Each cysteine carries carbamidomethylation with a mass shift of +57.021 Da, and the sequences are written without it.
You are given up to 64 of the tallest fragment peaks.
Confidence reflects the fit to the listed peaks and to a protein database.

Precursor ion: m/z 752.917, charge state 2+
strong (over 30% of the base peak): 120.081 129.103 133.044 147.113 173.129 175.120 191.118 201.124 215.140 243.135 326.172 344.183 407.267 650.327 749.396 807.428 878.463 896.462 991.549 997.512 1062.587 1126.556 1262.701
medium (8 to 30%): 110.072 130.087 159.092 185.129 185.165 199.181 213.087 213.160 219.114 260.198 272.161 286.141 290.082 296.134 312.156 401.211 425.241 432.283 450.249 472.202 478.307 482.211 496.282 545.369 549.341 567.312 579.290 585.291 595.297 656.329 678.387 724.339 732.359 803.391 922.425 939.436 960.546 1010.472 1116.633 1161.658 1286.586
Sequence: IETVALAEEAAFLK (prob. 99%)
Monoisotopic mass: 1503.8185 Da
Matched intensity: 56%
Cleavages seen: 12 of 13
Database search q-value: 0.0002
Source protein: Alanine--tRNA ligase (alaS2, A0ABY3ZA84)
Protein positions: 353-366
Species: Streptomyces rimosus
Explained peaks: 1062.587 y10, 243.135 b2, 878.463 y8, 215.140 a2, 326.172 b3-18, 991.549 y9, 120.081 Imm-F, 344.183 b3, 807.428 y7, 129.103 y1-18, 173.129 int TV-28, 1262.701 y12, 201.124 int TV, 407.267 y3, 147.113 y1, 191.118 int AF-28, 272.161 int TVA, 678.387 y6, 549.341 y5, 478.307 y4, 496.282 y9^2, 219.114 int AF, 425.241 b4-18, 185.129 int AL, 260.198 y2, 130.087 y1-17, 1161.658 y11

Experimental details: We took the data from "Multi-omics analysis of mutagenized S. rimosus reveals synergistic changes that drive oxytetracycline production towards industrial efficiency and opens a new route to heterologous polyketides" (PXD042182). In terms of species, the sample is from Streptomyces rimosus subsp. rimosus. Recorded for this sample: material: cells. The peptides result from digestion with trypsin. Run on Q Exactive HF. Peaks come from MaxQuant's processed lists, in which most multiply charged fragments are given as 1+.